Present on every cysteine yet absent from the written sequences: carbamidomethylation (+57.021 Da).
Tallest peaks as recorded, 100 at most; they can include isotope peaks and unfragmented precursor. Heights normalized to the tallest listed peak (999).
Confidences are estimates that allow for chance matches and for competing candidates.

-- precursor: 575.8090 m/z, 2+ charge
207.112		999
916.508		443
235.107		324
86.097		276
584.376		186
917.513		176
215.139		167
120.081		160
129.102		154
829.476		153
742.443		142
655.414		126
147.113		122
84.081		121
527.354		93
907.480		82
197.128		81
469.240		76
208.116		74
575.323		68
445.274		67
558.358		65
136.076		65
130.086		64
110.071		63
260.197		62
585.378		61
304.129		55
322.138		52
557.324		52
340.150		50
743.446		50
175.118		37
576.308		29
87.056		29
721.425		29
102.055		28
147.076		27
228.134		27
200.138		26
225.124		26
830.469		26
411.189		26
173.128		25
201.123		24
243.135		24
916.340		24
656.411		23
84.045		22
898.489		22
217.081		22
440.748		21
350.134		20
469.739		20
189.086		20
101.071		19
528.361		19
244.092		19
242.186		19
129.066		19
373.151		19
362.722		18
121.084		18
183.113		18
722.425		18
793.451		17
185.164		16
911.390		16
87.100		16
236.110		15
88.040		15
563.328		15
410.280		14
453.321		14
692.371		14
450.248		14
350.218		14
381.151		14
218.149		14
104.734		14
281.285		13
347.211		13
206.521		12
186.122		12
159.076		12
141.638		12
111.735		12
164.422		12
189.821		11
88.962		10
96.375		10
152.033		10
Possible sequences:
* SFSSSAGPGLLK (99%)
Elemental formula: C51H83N13O17
Error: +0.4 ppm
Bond coverage: 8 of 11
Precursor neutral mass: 1149.603 Da
Order taken from the database: S1-F2, P8-L10
Peak assignments: [(84.08, "Imm-K-NH3"), (86.10, "Imm-L/I"), (87.10, "Imm-L/I 13C"), (101.07, "internal AG-CO"), (120.08, "Imm-F"), (121.08, "Imm-F 13C"), (129.07, "internal AG"), (129.10, "y1-H2O"), (130.09, "y1-NH3"), (147.11, "y1"), (159.08, "internal SA"), (207.11, "a2"), (208.12, "a2 13C"), (235.11, "b2"), (236.11, "b2 13C"), (242.19, "y2-H2O"), (260.20, "y2"), (304.13, "b3-H2O"), (322.14, "b3"), (362.72, "y8-H2O^2+"), (450.25, "y10-NH3^2+"), (527.35, "y5"), (528.36, "y5 13C"), (584.38, "y6"), (585.38, "y6 13C"), (655.41, "y7"), (656.41, "y7 13C"), (742.44, "y8"), (743.45, "y8 13C"), (829.48, "y9"), (916.51, "y10"), (917.51, "y10 13C")]

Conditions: This one is from Homo sapiens. Experimental condition: material: cultured cells; medium: RPMI 1640 with 10% fetal calf serum. Note that fragmentation was by HCD.